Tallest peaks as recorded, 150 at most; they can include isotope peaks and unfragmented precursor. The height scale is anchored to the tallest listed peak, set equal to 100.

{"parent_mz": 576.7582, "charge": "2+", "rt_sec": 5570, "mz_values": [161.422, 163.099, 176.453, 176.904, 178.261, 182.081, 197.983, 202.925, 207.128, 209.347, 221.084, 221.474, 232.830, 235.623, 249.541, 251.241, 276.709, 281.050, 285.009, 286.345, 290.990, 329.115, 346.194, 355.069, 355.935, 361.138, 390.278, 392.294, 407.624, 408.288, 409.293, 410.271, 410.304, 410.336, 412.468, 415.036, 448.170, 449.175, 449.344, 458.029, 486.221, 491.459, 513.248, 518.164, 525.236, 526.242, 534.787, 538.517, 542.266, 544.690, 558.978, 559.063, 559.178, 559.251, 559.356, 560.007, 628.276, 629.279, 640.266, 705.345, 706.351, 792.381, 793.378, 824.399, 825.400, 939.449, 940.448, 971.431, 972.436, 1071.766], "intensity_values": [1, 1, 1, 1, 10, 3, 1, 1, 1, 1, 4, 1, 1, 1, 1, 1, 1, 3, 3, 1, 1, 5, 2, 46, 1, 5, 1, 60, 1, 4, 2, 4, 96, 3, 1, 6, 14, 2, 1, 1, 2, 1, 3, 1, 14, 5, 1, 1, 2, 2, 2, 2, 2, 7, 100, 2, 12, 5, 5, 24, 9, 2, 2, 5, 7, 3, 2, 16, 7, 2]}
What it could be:
1. FAFFDPVM(+15.99)Y: highly likely, 90%
Modified residues: oxidation on M8
Molecular formula: C58H73N9O14S
Theoretical neutral mass: 1151.4998 Da
Explained intensity: 15%
Bonds covered: 4 of 8
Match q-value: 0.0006
Species: Homo sapiens
Measured neutral mass: 1151.502 Da
Residues the ladder does not order: F1-F4, P6-V7
Peaks accounted for: 182.08 is y1 +Y, 329.12 is y2 +M(+15.99), 525.24 is y4 +PV, 640.27 is y5 +D, 513.25 is b4, 628.28 is b5 +D, 824.40 is b7 +PV, 971.43 is b8 +M(+15.99), 526.24 is y4 M+1, 629.28 is b5 M+1, 972.44 is b8 M+1

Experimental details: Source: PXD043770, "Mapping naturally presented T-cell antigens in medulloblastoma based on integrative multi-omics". The specimen is from Homo sapiens. Sample details: material: brain tumor tissue; clinical group: medulloblastoma; extract: HLA class I immunoprecipitation (W6/32). Proteolytic digestion was not part of the sample preparation. Recorded with CID fragmentation (instrument: Orbitrap Fusion Lumos).